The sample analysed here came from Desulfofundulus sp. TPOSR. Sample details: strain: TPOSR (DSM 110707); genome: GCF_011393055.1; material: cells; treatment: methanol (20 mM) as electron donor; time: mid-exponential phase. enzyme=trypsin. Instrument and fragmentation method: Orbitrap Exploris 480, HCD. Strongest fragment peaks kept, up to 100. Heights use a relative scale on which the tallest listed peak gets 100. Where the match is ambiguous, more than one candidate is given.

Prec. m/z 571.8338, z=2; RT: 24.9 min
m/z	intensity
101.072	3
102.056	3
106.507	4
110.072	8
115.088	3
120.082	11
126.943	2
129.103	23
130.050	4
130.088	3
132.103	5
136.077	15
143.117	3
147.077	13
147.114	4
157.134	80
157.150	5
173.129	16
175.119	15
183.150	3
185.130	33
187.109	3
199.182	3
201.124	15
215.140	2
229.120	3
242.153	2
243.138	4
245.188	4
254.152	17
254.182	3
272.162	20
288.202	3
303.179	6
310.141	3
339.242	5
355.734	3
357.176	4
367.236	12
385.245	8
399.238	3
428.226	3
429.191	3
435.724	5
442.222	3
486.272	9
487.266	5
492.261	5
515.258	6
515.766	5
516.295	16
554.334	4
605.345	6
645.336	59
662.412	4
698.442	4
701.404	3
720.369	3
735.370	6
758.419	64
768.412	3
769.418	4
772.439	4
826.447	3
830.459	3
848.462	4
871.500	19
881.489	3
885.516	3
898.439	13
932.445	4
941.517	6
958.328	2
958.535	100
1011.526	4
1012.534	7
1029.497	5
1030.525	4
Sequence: AISLIENVQR
Confidence in the match: near certain, 99%
Lower-ranked matches: none
Calculated monoisotopic mass: 1141.6455 Da; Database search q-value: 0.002; Protein: Chromosome partitioning protein, ParB family (SAMN02745219_00801, A0A1M6D2E4); Residues: 110-119; Observed mass: 1141.653 Da; Cleavage: one end was not made by the enzyme; Stretches of unproven order: A1-I2, N7-V8
Peak identities: 175.12: y1+, 303.18: y2+, 516.30: y4+, 645.34: y5+, 758.42: y6+, 871.50: y7+, 958.54: y8+, 185.13: b2+, 272.16: b3+, 385.25: b4+, 941.52: y8-NH3+, 254.15: b3-H2O+, 367.24: b4-H2O+, 157.13: a2+, 173.13: IS-CO internal, 201.12: IS internal, 357.18: IEN internal, 101.07: imm. Q, 102.06: imm. E